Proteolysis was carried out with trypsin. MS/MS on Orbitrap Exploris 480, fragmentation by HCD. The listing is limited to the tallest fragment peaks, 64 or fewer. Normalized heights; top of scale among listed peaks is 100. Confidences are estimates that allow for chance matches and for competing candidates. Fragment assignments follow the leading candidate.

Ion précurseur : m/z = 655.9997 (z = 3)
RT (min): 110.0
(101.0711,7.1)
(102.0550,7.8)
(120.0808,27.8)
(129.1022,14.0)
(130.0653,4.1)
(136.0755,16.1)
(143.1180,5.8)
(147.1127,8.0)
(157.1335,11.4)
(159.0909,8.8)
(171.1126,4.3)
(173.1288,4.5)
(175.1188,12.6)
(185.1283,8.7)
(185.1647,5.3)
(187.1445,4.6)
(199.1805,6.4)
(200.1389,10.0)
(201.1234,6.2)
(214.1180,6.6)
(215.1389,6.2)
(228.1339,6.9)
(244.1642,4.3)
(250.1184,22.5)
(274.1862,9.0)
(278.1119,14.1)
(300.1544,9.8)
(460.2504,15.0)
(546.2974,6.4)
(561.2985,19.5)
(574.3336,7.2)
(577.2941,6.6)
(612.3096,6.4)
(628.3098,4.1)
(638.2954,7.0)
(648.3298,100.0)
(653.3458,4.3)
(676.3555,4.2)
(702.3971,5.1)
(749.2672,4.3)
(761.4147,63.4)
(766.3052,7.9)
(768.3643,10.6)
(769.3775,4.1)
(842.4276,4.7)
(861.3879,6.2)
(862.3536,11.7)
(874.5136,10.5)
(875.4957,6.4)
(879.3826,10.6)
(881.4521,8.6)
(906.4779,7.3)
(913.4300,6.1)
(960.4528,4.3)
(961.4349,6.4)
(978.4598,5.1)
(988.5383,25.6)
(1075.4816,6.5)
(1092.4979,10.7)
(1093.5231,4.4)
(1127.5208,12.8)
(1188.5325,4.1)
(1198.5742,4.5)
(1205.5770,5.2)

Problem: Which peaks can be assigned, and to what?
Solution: y1 +R at 175.1188, y2 +V at 274.1862, y4 +GE at 460.2504, y5 +T at 561.2985, y6 +S at 648.3298, y7 +I at 761.4147, y9 +NL at 988.5383, b2 +NY at 278.1119, b7 at 766.3052, b8 +L at 879.3826, b9 +V at 978.4598, b10 +N at 1092.4979, b11 +L at 1205.5770, b7-NH3 at 749.2672, b8-NH3 at 862.3536, b9-NH3 at 961.4349, a2 at 250.1184, internal IS-CO at 173.1288, internal NL-CO at 200.1389, internal IS at 201.1234, internal VN at 214.1180, internal NL at 228.1339, Imm-E at 102.0550, Imm-Y at 136.0755

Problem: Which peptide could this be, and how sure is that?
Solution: NYNTGSELVNLISTGEVR
Assignment confidence: 99%
Other candidates: none in contention

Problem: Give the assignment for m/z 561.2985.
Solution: m/z 561.2985 is labelled y5, which refers to the last 5 residues (TGEVR), charge 1+.

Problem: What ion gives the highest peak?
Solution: At m/z 648.3298 the ion is y6, which denotes the last 6 residues (STGEVR), charge 1+.